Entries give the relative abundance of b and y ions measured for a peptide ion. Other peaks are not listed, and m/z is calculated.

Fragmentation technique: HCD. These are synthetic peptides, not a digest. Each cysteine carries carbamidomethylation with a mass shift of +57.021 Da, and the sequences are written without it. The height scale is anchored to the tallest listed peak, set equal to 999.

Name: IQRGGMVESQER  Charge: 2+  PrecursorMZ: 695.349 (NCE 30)
'175.119' '819' y1 / '242.150' '260' b2 / '398.251' '450' b3 / '519.252' '809' y4 / '574.777' '210' y10²⁺ / '638.807' '70' y11²⁺ / '648.295' '270' y5 / '742.403' '240' b7
'747.363' '80' y6 / '871.445' '859' b8 / '878.404' '50' y7 / '935.425' '90' y8 / '958.477' '90' b9 / '992.447' '999' y9 / '1086.536' '270' b10 / '1215.579' '629' b11

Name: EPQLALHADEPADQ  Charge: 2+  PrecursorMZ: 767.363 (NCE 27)
'147.076' '378' y1 / '227.103' '24' b2 / '262.103' '597' y2 / '333.140' '49' y3 / '355.161' '37' b3 / '430.193' '999' y4 / '468.245' '24' b4 / '488.248' '12' b9²⁺
'539.282' '37' b5 / '559.236' '37' y5 / '601.296' '24' b11²⁺ / '636.815' '24' b12²⁺ / '652.366' '37' b6 / '694.328' '85' b13²⁺ / '702.841' '61' y13²⁺ / '745.300' '12' y7
'789.425' '49' b7 / '860.462' '49' b8 / '882.359' '73' y8 / '975.489' '85' b9 / '995.443' '73' y9 / '1066.480' '134' y10 / '1104.532' '426' b10 / '1179.564' '73' y11
'1272.622' '146' b12 / '1307.623' '12' y12 / '1387.649' '122' b13

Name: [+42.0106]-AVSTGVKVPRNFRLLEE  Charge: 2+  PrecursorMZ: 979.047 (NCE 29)
'213.123' '130' b2 / '300.155' '140' b3 / '458.225' '190' b5 / '557.293' '160' b6 / '659.372' '40' y5 / '700.904' '60' y11²⁺ / '727.915' '330' b13²⁺ / '750.438' '50' y12²⁺
'778.949' '90' y13²⁺ / '784.456' '450' b8 / '806.441' '70' y6 / '829.473' '100' y14²⁺ / '840.999' '100' b15²⁺ / '872.989' '100' y15²⁺ / '905.520' '999' b16²⁺ / '920.484' '80' y7
'922.523' '70' y16²⁺ / '1037.610' '40' b10 / '1173.637' '140' y9 / '1272.706' '40' y10

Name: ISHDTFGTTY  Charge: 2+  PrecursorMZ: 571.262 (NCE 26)
'182.081' '999' y1 / '201.123' '20' b2 / '283.129' '849' y2 / '338.182' '40' b3 / '384.177' '40' y3 / '441.198' '30' y4 / '480.725' '80' b9²⁺ / '554.257' '110' b5
'701.325' '210' b6 / '758.347' '240' b7 / '859.394' '669' b8 / '960.442' '380' b9 / '1028.432' '20' y9

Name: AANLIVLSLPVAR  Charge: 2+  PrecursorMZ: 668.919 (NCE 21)
'175.119' '30' y1 / '246.156' '20' y2 / '257.124' '180' b3 / '370.208' '490' b4 / '442.277' '519' y4 / '483.293' '509' b5 / '555.361' '310' y5 / '582.361' '310' b6
'597.882' '20' y11²⁺ / '642.393' '659' y6 / '695.445' '200' b7 / '755.477' '599' y7 / '782.477' '100' b8 / '854.546' '999' y8 / '895.561' '40' b9 / '967.630' '310' y9
'1080.714' '30' y10

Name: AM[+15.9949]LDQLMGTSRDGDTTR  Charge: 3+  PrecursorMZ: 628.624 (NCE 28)
'175.119' '20' y1 / '219.080' '210' b2 / '332.164' '30' b3 / '377.214' '60' y3 / '447.191' '20' b4 / '504.739' '10' y9²⁺ / '533.250' '130' y10²⁺ / '549.263' '40' y5
'598.770' '160' y11²⁺ / '655.312' '150' y12²⁺ / '688.333' '10' b6 / '719.341' '210' y13²⁺ / '776.855' '460' y14²⁺ / '833.397' '999' y15²⁺

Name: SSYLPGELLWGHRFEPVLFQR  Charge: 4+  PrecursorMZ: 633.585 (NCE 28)
'175.071' '60' b2 / '338.135' '100' b3 / '380.229' '10' y6²⁺ / '450.246' '10' y3 / '451.219' '20' b4 / '563.330' '20' y4 / '596.335' '10' y9²⁺ / '662.023' '20' y16³⁺
'664.865' '20' y10²⁺ / '693.375' '100' y11²⁺ / '694.374' '819' y17³⁺ / '694.698' '999' b18³⁺ / '732.069' '110' y18³⁺ / '759.451' '40' y6 / '786.415' '150' y12²⁺ / '842.957' '70' y13²⁺
'899.499' '50' y14²⁺ / '964.021' '20' y15²⁺ / '992.531' '60' y16²⁺ / '1041.058' '110' y17²⁺ / '1041.544' '130' b18²⁺

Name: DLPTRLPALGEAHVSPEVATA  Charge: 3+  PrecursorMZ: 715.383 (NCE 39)
'191.103' '999' y2 / '229.118' '450' b2 / '326.171' '230' b3 / '582.325' '140' b11²⁺ / '583.320' '160' b5 / '617.843' '70' b12²⁺ / '676.346' '40' y14²⁺ / '686.373' '979' b13²⁺
'696.404' '140' b6 / '735.907' '370' b14²⁺ / '779.423' '629' b15²⁺ / '827.949' '150' b16²⁺ / '864.494' '150' b8 / '892.471' '509' b17²⁺ / '942.005' '50' b18²⁺ / '977.578' '120' b9
'1034.599' '80' b10 / '1163.642' '340' b11 / '1234.679' '699' b12 / '1371.738' '50' b13

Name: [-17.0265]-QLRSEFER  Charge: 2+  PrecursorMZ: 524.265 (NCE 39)
'175.119' '999' y1 / '225.123' '190' b2 / '299.153' '20' b5²⁺ / '304.162' '150' y2 / '381.224' '150' b3 / '412.206' '30' y6²⁺ / '451.230' '559' y3 / '468.257' '80' b4
'580.273' '280' y4 / '597.299' '739' b5 / '667.305' '689' y5 / '744.367' '350' b6 / '873.410' '310' b7